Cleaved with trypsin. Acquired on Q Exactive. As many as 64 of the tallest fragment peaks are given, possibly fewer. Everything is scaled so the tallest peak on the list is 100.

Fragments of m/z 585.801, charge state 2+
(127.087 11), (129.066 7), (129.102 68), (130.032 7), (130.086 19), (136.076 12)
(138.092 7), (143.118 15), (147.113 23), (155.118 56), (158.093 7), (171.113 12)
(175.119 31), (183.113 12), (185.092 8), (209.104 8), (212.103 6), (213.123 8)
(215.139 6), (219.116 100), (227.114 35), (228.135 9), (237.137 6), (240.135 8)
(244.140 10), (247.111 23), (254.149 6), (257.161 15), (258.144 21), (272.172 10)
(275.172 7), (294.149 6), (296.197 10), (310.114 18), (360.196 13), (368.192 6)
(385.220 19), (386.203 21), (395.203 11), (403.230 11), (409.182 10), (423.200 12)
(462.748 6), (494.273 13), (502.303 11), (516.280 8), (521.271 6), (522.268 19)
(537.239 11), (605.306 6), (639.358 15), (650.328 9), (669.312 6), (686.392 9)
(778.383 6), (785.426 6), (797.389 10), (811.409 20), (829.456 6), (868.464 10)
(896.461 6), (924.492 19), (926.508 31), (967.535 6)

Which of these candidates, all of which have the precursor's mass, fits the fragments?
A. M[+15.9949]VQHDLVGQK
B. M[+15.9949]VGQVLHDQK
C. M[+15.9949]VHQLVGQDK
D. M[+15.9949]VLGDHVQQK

D: M[+15.9949]VLGDHVQQK. A count of matched b and y ions gives 5 for A, 5 for B, 4 for C and 10 for D.

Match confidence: 99%
Peak identities: 129.102 -> y(1)-H2O, 130.086 -> y(1)-NH3, 147.113 -> y(1), 183.113 -> b(2)-CH4SO, 219.116 -> a(2), 247.111 -> b(2), 257.161 -> y(2)-H2O, 258.144 -> y(2)-NH3, 275.172 -> y(2), 296.197 -> b(3)-CH4SO, 310.114 -> internal GDH, 360.196 -> b(3), 385.220 -> y(3)-H2O, 386.203 -> y(3)-NH3, 403.230 -> y(3), 409.182 -> internal GDHV, 423.200 -> internal LGDH, 462.748 -> y(8)²⁺, 502.303 -> y(4), 605.306 -> b(6)-CH4SO, 639.358 -> y(5), 811.409 -> y(7), 924.492 -> y(8)